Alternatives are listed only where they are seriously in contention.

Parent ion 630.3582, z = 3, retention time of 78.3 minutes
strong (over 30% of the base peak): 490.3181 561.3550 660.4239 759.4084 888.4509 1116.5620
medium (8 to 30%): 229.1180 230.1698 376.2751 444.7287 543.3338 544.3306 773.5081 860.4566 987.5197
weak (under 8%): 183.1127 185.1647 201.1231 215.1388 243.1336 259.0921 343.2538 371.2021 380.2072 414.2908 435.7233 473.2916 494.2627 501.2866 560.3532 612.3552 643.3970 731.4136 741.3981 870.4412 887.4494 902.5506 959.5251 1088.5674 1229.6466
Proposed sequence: (+229.16)-LAESEEVELVANK(+229.16)
ID confidence: very strong
Mods: a TMT 6/10/11-plex tag on the N-terminus and a TMT 6/10/11-plex tag on K13 | Theoretical neutral mass: 1888.0559 Da | Intensity explained: 93% | Bonds covered: 11 of 12 | Species: Drosophila melanogaster | Order taken from the database: S4-E5
Explained peaks:
* 376.2751 = y(1)
* 490.3181 = y(2)
* 561.3550 = y(3)
* 660.4239 = y(4)
* 773.5081 = y(5)
* 902.5506 = y(6)
* 343.2538 = b(1)
* 414.2908 = b(2)
* 543.3338 = b(3)
* 759.4084 = b(5)
* 888.4509 = b(6)
* 987.5197 = b(7)
* 1116.5620 = b(8)
* 1229.6466 = b(9)
* 473.2916 = y(2)-NH3
* 544.3306 = y(3)-NH3
* 643.3970 = y(4)-NH3
* 612.3552 = b(4)-H2O
* 741.3981 = b(5)-H2O
* 870.4412 = b(6)-H2O
* 731.4136 = a(5)
* 860.4566 = a(6)
* 959.5251 = a(7)
* 1088.5674 = a(8)
* 201.1231 = internal EV-CO
* 215.1388 = internal EL-CO
* 229.1180 = internal EV
* 243.1336 = internal EL
* 259.0921 = internal EE
* 230.1698 = tag ion

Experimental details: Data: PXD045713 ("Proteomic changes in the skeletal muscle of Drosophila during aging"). Biological source: Drosophila melanogaster. The study asks how the skeletal muscle proteome of Drosophila changes with age, as part of work on the ubiquitin-conjugating enzyme UBE2D/eff in proteostasis. Thoraces from young (1-week) and old (8-week) male w1118 flies (5 biological replicates each) were TMT-labelled, pooled and fractionated, so every run holds all samples. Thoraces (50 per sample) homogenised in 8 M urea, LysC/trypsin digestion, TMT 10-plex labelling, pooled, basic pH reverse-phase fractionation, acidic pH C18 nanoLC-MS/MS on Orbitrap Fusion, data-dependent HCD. Conditions of this sample: run type: fraction series; strain: w1118; material: thorax (skeletal muscle), male; mixed conditions: age 1 week and 8 weeks; fraction: 5. Cleavage enzyme: trypsin. Precursors were fragmented using HCD; instrument: Orbitrap Fusion.